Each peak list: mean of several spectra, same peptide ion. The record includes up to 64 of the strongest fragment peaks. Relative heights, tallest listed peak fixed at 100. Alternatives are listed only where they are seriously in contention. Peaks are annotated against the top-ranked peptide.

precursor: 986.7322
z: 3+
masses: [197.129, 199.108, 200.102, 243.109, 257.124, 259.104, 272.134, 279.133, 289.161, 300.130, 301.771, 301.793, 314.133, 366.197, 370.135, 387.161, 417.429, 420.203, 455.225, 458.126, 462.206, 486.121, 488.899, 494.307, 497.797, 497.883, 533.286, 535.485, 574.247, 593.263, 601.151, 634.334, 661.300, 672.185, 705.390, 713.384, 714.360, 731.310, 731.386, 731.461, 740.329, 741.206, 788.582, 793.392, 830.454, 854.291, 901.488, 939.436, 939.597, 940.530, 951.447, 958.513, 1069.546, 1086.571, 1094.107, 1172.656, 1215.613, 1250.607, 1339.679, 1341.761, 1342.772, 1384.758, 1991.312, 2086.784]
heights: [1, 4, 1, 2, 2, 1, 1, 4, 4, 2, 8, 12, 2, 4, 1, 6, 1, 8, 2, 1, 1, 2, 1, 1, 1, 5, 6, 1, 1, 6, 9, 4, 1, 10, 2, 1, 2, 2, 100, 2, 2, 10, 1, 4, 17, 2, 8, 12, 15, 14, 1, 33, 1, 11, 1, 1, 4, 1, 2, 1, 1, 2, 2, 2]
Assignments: y2 +NR 289.161 | y3 +M 420.203 | y4 +I 533.286 | y5 +T 634.334 | y6 +P 731.386 | y6++ 366.197 | y7 +V 830.454 | y8 +A 901.488 | y9 +G 958.513 | y10 +Q 1086.571 | y11 +E 1215.613 | y17++ 951.447 | y2-NH3 272.134 | y6-NH3 714.360 | y10-NH3 1069.546 | int. VP 197.129 | int. PT 199.108 | int. NQ 243.109 | int. QGA 257.124 | int. SGN 259.104 | int. GNQ 300.130 | int. SGNQ 387.161
Best hit: SCGH[+79.9663]CDACISGNQINC[+57.0215]EQGAVPTIMNR
Conf.: fairly high
Not ruled out: n/a
Molecular formula: C112H185N38O44PS5
Share of listed intensity explained: 60%
Bonds covered: 11 of 26
Organism: Escherichia coli

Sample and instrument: Species: Escherichia coli. Peptide fragmentation: HCD.